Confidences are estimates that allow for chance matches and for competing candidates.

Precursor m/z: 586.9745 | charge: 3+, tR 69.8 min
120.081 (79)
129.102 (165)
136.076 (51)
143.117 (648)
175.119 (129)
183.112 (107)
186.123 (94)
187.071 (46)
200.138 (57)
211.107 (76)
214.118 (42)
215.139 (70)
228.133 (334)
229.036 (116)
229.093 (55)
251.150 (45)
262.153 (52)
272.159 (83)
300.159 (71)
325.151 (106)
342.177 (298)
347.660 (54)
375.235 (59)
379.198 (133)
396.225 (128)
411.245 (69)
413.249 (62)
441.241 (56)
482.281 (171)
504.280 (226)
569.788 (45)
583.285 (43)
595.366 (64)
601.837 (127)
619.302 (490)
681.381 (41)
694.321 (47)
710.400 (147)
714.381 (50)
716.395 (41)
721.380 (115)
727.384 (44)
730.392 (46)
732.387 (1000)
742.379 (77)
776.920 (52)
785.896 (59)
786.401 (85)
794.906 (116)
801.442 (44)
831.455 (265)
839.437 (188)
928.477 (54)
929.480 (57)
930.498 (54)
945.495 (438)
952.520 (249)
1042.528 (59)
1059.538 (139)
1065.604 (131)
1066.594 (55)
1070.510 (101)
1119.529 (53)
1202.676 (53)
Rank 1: (+57.02)-LEQEHLLEDIAHVR
Confidence in the match: 85%
Modifications: carbamidomethylation on the N-terminus
Error: -2.5 ppm
Backbone bonds with an ion: 11 of 13
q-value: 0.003
From protein: Neurofilament heavy polypeptide (NEFH, P12036)
Residues: 169-182
Neutral mass: 1757.902 Da
Order not fixed by the main ion series: Q3-E4, H12-V13
Peak labels:
175.119  y1
411.245  y3
482.281  y4
595.366  y5
710.400  y6
839.437  y7
952.520  y8
1065.604  y9
1202.676  y10
601.837  y10²⁺
730.392  y12²⁺
794.906  y13²⁺
300.159  b2
694.321  b5
347.660  b5²⁺
721.380  y12-H2O²⁺
785.896  y13-H2O²⁺
786.401  y13-NH3²⁺
143.117  a1
272.159  a2

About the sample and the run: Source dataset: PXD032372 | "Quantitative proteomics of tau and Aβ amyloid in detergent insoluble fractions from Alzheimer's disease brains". The biological material was derived from Homo sapiens. The peptides result from digestion with trypsin. Data were collected with HCD fragmentation on Orbitrap Eclipse.